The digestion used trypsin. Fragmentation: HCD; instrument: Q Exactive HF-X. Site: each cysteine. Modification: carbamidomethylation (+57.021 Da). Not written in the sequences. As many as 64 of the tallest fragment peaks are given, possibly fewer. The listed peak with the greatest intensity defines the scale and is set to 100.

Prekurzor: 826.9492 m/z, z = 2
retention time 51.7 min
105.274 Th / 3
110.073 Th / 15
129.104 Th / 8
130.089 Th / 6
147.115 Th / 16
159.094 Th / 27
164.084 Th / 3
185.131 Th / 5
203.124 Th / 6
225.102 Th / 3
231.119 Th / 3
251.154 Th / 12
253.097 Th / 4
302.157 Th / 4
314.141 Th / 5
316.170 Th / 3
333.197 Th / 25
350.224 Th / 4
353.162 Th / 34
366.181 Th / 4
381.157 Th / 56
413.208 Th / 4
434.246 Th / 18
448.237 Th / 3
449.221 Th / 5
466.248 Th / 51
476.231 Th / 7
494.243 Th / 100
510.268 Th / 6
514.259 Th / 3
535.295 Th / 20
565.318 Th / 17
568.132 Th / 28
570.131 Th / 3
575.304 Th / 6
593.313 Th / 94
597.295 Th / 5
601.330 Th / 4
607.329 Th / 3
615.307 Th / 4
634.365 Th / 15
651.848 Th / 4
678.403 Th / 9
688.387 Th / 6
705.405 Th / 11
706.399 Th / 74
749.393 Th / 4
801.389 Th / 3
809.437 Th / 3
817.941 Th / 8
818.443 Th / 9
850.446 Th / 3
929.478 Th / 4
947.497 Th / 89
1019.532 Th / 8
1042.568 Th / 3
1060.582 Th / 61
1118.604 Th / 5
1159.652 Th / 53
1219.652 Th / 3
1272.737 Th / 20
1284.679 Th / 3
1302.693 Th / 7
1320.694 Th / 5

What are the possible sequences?
AGDHLVLPTDVTTWK (prob. 99%)

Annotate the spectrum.
ion	m/z
immonium H	110.073
y1-H2O	129.104
y1-NH3	130.089
y1	147.115
immonium W	159.094
DH-CO internal	225.102
HL internal	251.154
DH internal	253.097
PTD internal	314.141
y2-NH3	316.170
y2	333.197
HLV internal	350.224
a4	353.162
DHL internal	366.181
b4	381.157
PTDV internal	413.208
y3	434.246
a5	466.248
b5-H2O	476.231
b5	494.243
b10^2	510.268
PTDVT internal	514.259
y4	535.295
a6	565.318
b6-H2O	575.304
b6	593.313
PTDVTT internal	615.307
y5	634.365
b13-H2O^2	651.848
a7	678.403
b7-H2O	688.387
y12^2	705.405
b7	706.399
y6	749.393
prec-H2O^2	817.941
prec-H2O^2 isotope	818.443
y7	850.446
y8-H2O	929.478
y8	947.497
b10	1019.532
y9-H2O	1042.568
y9	1060.582
b11	1118.604
y10	1159.652
b12	1219.652
y11	1272.737
b13-H2O	1302.693
b13	1320.694

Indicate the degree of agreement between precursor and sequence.
Using the theoretical m/z of 826.9358, one obtains an error of +16.3 ppm.

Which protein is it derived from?
Mannose-6-phosphate isomerase (manA, A0A1D2LZA3, Brochothrix thermosphacta), residues 289 to 303.